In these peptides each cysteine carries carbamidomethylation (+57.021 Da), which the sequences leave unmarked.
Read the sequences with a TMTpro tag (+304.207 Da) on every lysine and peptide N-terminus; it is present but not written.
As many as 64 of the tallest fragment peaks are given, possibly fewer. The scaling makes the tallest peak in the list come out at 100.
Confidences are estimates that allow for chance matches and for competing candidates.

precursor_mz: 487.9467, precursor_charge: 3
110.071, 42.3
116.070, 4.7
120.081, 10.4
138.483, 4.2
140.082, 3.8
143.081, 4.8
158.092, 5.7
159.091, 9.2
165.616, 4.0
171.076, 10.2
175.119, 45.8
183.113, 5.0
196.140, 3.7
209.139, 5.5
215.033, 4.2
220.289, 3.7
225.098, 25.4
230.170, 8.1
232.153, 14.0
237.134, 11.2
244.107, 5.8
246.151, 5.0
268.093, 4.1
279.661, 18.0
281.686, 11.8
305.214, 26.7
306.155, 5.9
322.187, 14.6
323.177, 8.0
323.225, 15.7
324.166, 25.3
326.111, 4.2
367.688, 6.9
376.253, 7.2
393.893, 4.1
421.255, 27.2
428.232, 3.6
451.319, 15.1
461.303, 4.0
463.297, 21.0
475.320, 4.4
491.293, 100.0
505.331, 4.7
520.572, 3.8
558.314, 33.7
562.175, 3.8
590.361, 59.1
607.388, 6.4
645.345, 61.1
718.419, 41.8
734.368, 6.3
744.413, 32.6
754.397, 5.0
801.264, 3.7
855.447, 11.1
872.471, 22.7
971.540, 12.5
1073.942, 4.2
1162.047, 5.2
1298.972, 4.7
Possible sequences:
#1 WVQVSHVFR | firm, 99%
Calculated monoisotopic mass: 1460.8213 Da; Bonds covered: 8 of 8; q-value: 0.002; Residues the ladder does not order: none
Peak labels:
110.071,immonium H
120.081,immonium F
158.092,y1-NH3
159.091,immonium W
175.119,y1
209.139,internal HV-CO
225.098,internal SH
237.134,internal HV
279.661,y4²⁺
305.214,cleaved tag
306.155,internal VSH-H2O
322.187,y2
323.177,y5²⁺
324.166,internal VSH
421.255,y3
463.297,a1
491.293,b1
558.314,y4
590.361,b2
645.345,y5
718.419,b3
744.413,y6
855.447,y7-NH3
872.471,y7
971.540,y8

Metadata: The biological material was derived from Homo sapiens. Proteins were subjected to digestion with trypsin. Instrument: Orbitrap Exploris 480, HCD.